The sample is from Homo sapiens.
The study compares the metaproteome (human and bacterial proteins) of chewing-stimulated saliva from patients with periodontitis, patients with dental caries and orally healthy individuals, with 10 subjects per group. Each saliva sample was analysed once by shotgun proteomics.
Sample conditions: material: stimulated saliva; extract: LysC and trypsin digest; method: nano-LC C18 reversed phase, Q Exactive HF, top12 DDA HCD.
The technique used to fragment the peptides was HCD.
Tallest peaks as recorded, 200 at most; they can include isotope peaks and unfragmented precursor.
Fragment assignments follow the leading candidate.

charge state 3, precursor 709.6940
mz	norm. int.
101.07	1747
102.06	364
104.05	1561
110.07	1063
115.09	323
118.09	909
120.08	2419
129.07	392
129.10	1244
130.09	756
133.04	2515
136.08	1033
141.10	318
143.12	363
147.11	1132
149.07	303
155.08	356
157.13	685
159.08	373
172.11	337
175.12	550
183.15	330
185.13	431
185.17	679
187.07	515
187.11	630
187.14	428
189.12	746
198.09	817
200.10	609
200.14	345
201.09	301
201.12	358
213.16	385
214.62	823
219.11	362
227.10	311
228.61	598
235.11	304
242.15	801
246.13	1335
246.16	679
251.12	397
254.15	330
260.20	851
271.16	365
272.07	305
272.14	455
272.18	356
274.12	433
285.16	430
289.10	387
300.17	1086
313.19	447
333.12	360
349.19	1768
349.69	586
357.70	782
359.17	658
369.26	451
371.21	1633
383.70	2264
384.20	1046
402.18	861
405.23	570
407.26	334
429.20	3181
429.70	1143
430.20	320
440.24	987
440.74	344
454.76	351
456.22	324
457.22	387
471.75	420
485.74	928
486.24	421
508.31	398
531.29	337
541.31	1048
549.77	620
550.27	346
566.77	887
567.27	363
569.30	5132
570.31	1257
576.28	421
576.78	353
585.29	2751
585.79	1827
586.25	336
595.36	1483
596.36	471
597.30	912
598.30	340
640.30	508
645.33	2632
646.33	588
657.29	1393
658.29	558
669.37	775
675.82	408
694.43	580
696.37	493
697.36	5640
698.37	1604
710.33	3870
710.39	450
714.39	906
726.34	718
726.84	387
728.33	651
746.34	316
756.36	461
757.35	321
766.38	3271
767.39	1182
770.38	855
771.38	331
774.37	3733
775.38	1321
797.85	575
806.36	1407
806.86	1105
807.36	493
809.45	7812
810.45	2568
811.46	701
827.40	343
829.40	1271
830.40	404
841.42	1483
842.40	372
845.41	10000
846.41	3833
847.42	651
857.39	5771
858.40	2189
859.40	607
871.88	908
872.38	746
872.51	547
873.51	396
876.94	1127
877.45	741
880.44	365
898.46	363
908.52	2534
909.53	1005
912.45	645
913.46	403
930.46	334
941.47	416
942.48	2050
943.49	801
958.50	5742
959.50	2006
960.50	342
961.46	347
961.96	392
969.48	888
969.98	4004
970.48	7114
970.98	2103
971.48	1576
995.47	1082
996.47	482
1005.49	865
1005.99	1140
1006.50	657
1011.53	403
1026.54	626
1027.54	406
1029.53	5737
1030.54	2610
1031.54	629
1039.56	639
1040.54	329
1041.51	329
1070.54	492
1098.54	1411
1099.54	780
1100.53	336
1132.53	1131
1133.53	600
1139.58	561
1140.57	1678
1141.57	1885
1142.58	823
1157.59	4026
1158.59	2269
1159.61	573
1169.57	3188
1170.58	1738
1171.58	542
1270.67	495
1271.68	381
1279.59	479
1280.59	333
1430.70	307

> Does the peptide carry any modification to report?
Yep: carbamidomethylation on C7.

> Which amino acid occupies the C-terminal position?
It is valine (V).

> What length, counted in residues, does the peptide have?
A total of 19 residues.

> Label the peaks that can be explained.
mz,ion
101.07,Q immonium
102.06,E immonium
118.09,y1
133.04,C(cam) immonium
157.13,internal AI-CO
159.08,internal AD-CO
172.11,internal QA-CO
185.13,internal AI
187.07,internal AD
189.12,y2
200.10,internal QA
201.09,internal AE
228.61,b4^2
242.15,internal IQ
246.13,internal C(+57.02)I-CO
272.14,b2
274.12,internal C(+57.02)I
285.16,b5^2
289.10,internal QC(+57.02)
313.19,internal IQA
349.19,b6^2
349.69,b6^2 13C
359.17,b3
402.18,internal IQC(+57.02)
429.20,b7^2
429.70,b7^2 13C
430.20,b7^2 13C2
456.22,b4
457.22,internal NRAD
485.74,b8^2
486.24,b8^2 13C
531.29,y5
541.31,a5
549.77,b9^2
550.27,b9^2 13C
569.30,b5
570.31,b5 13C
576.28,b10-H2O^2
576.78,b10-H2O^2 13C
585.29,b10^2
585.79,b10^2 13C
645.33,y6
646.33,y6 13C
669.37,a6
697.36,b6
698.37,b6 13C
756.36,y7-H2O
757.35,y7-NH3
774.37,y7
775.38,y7 13C
827.40,y8-H2O
829.40,a7
830.40,a7 13C
845.41,y8
846.41,y8 13C
847.42,y8 13C2
857.39,b7
858.40,b7 13C
859.40,b7 13C2
876.94,b15^2
877.45,b15^2 13C
912.45,b16^2
941.47,y9-NH3
942.48,a8
943.49,a8 13C
958.50,y9
959.50,y9 13C
960.50,y9 13C2
961.46,b17-NH3^2
961.96,b17-NH3^2 13C
969.98,b17^2
970.48,b8
971.48,b8 13C
1005.49,b18^2
1005.99,b18^2 13C
1006.50,b18^2 13C2
1011.53,y10-H2O
1029.53,y10
1030.54,y10 13C
1031.54,y10 13C2
1070.54,a9
1098.54,b9
1099.54,b9 13C
1100.53,b9 13C2
1139.58,y11-H2O
1140.57,y11-NH3
1141.57,a10
1142.58,a10 13C
1157.59,y11
1158.59,y11 13C
1159.61,y11 13C2
1169.57,b10
1170.58,b10 13C
1171.58,b10 13C2
1270.67,y12
1271.68,y12 13C
1430.70,y13

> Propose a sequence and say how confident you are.
  RDSPIQC(+57.02)IQAIAENRADAV (0.99)

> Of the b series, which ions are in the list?
b2, b3, b4, b5, b6, b7, b8, b9, b10, b15, b16, b17 and b18.

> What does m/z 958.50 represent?
m/z 958.50 is due to y9, that is, the last 9 residues (IAENRADAV), charge 1+.